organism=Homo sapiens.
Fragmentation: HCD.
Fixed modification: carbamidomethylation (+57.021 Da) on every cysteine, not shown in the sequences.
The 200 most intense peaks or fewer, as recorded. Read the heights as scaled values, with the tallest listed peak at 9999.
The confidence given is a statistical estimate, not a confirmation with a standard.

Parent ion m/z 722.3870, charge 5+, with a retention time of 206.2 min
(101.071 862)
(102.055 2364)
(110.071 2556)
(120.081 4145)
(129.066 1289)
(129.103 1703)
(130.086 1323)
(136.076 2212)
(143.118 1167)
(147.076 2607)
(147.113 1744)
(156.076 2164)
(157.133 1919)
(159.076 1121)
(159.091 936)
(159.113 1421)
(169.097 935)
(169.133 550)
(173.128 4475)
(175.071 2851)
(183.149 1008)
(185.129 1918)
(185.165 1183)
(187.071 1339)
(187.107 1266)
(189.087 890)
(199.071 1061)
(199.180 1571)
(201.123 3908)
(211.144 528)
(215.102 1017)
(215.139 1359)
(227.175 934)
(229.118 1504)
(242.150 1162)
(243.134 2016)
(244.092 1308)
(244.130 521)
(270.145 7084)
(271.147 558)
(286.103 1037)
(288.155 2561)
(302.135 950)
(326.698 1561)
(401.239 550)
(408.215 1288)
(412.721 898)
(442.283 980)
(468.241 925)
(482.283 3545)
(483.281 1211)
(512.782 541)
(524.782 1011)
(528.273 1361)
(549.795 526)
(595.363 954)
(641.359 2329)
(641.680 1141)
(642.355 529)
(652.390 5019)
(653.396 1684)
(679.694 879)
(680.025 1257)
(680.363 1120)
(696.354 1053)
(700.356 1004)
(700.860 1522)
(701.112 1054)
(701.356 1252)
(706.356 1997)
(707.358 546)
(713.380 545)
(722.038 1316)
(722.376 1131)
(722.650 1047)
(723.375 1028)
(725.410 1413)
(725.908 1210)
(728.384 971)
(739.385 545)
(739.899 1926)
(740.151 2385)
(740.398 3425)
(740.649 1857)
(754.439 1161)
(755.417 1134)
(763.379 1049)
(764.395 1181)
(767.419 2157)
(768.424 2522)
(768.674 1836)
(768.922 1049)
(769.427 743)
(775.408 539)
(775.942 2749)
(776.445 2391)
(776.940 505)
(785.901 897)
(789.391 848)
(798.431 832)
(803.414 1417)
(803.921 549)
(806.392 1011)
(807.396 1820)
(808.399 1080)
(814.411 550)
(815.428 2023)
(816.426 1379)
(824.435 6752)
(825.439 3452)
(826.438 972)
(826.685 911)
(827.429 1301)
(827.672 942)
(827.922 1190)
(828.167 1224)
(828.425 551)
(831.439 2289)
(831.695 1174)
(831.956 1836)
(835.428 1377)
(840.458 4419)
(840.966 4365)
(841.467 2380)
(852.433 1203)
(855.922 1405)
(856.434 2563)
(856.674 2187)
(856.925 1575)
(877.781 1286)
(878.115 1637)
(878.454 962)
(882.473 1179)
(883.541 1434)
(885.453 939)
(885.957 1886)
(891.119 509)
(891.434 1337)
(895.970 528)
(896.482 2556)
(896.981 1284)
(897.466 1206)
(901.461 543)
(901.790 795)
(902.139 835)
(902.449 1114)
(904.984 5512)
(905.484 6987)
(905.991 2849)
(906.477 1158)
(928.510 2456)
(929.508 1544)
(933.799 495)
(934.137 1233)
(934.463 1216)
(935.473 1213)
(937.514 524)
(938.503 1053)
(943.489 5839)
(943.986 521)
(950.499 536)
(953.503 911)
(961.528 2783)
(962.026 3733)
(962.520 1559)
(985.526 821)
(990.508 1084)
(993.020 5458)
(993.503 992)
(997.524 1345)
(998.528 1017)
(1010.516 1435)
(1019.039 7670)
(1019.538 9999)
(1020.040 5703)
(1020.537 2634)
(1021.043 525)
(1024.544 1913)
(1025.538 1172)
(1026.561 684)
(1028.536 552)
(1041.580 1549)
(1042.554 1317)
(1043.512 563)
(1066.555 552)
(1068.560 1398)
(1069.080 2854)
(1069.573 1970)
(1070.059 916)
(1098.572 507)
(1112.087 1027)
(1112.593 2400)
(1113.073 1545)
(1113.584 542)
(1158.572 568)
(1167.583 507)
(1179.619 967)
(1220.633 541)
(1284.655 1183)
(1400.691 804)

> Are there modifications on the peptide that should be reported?
No modifications to list.

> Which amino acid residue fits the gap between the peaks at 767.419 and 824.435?
They sit 57.016 apart, and that matches glycine (G) (residue mass 57.021).

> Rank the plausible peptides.
* SSILEERILGADTSVDLEETGRVLSIGDGIARVH [99%]

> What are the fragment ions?
156.076 -> y1 | 482.283 -> y4 | 595.363 -> y5 | 652.390 -> y6 | 326.698 -> y6^2 | 767.419 -> y7 | 824.435 -> y8 | 412.721 -> y8^2 | 937.514 -> y9 | 1024.544 -> y10 | 512.782 -> y10^2 | 725.410 -> y14^2 | 775.942 -> y15^2 | 840.458 -> y16^2 | 904.984 -> y17^2 | 961.528 -> y18^2 | 641.359 -> y18^3 | 1019.039 -> y19^2 | 679.694 -> y19^3 | 1068.560 -> y20^2 | 1112.087 -> y21^2 | 775.408 -> y22^3 | 856.434 -> y25^3 | 175.071 -> b2 | 288.155 -> b3 | 401.239 -> b4 | 815.428 -> b7 | 408.215 -> b7^2 | 928.510 -> b8 | 1041.580 -> b9 | 891.119 -> b25^3 | 1066.555 -> b31^3 | 831.956 -> y16-NH3^2 | 895.970 -> y17-H2O^2 | 896.482 -> y17-NH3^2 | 1010.516 -> y19-NH3^2 | 270.145 -> b3-H2O | 835.428 -> b16-NH3^2 | 147.076 -> a2 | 101.071 -> int(GA-CO) | 129.066 -> int(GA) | 157.133 -> int(IA-CO) | 159.076 -> int(TG) | 159.113 -> int(SV-CO) | 169.097 -> int(SV-H2O) | 173.128 -> int(SI-CO) | 185.129 -> int(IA) | 187.071 -> int(AD) | 187.107 -> int(SV) | 189.087 -> int(TS) | 199.180 -> int(IL-CO) | 201.123 -> int(SI) | 215.102 -> int(VD) | 215.139 -> int(LE-CO) | 227.175 -> int(IL) | 229.118 -> int(DL) | 242.150 -> int(LGA) | 243.134 -> int(LE) | 244.092 -> int(GAD) | 302.135 -> int(SVD) | 528.273 -> int(LEER) | 102.055 -> imm(E) | 110.071 -> imm(H) | 271.147 -> b3-H2O iso1 | 653.396 -> y6 iso1 | 680.025 -> y19^3 iso1 | 680.363 -> y19^3 iso2 | 725.908 -> y14^2 iso1 | 776.445 -> y15^2 iso1 | 776.940 -> y15^2 iso2 | 816.426 -> b7 iso1 | 825.439 -> y8 iso1 | 826.438 -> y8 iso2 | 840.966 -> y16^2 iso1 | 841.467 -> y16^2 iso2 | 896.981 -> y17-NH3^2 iso1 | 905.484 -> y17^2 iso1 | 905.991 -> y17^2 iso2 | 929.508 -> b8 iso1 | 962.026 -> y18^2 iso1 | 962.520 -> y18^2 iso2 | 1019.538 -> y19^2 iso1 | 1020.040 -> y19^2 iso2 | 1020.537 -> y19^2 iso3 | 1025.538 -> y10 iso1 | 1112.593 -> y21^2 iso1

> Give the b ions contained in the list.
b2, b3, b4, b7, b8, b9, b25 and b31.

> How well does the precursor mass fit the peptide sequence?
Computed m/z 722.3843, giving +3.7 ppm error.

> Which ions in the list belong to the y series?
y1, y4, y5, y6, y7, y8, y9, y10, y14, y15, y16, y17, y18, y19, y20, y21, y22 and y25.